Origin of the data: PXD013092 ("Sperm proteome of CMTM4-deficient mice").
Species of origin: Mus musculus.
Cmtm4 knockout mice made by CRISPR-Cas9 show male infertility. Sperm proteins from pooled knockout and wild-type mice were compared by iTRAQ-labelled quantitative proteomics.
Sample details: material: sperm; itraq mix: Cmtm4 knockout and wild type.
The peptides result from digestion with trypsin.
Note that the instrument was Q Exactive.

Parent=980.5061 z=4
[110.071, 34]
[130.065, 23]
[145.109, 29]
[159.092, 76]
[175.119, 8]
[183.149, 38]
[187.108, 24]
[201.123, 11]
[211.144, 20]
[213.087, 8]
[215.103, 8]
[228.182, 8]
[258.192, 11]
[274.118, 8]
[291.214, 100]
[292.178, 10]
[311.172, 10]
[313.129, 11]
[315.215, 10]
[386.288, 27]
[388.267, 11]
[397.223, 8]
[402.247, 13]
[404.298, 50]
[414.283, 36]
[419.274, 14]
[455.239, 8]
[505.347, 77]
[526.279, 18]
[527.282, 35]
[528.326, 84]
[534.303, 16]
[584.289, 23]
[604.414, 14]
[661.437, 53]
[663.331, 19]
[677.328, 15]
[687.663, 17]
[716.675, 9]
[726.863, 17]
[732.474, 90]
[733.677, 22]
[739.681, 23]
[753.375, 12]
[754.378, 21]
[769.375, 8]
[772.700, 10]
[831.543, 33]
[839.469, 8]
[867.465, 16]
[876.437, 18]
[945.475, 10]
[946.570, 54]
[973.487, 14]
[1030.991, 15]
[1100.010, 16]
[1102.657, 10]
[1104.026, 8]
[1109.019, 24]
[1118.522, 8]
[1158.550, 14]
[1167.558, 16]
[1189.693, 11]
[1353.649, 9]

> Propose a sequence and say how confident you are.
[iTRAQ4plex]-LGVNPTSC[Carbamidomethyl]HGWVLGEHGDSSVPIWSGVN[Deamidated]VAGVTLK[iTRAQ4plex], confident

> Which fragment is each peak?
{"H immonium": 110.071, "whole tag": 145.109, "W immonium": 159.092, "int PI-CO": 183.149, "int SV": 187.108, "int VT": 201.123, "int PI": 211.144, "int VN[Deamidated]": 215.103, "b1": 258.192, "int WS": 274.118, "y1": 291.214, "int VNP": 311.172, "b2": 315.215, "a3": 386.288, "int PIW": 397.223, "y2": 404.298, "b3": 414.283, "y3": 505.347, "b4": 528.326, "b10²⁺": 584.289, "y4": 604.414, "y5": 661.437, "b11²⁺": 677.328, "b18³⁺": 687.663, "b19³⁺": 716.675, "b12²⁺": 726.863, "y6": 732.474, "y7": 831.543, "b15²⁺": 876.437, "y8": 946.570, "b8": 973.487, "b18²⁺": 1030.991, "y10": 1102.657, "b20-H2O²⁺": 1109.019, "b21-H2O²⁺": 1158.550, "y11": 1189.693, "b11": 1353.649}

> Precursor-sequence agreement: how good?
The error is -0.6 ppm, given a calculated m/z of 980.5067.

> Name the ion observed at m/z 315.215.
What appears at m/z 315.215 is b2, namely the first 2 residues (LG), charge 1+.

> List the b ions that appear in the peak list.
b1, b2, b3, b4, b8, b10, b11, b12, b15, b18 and b19.

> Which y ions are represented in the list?
y1, y2, y3, y4, y5, y6, y7, y8, y10 and y11.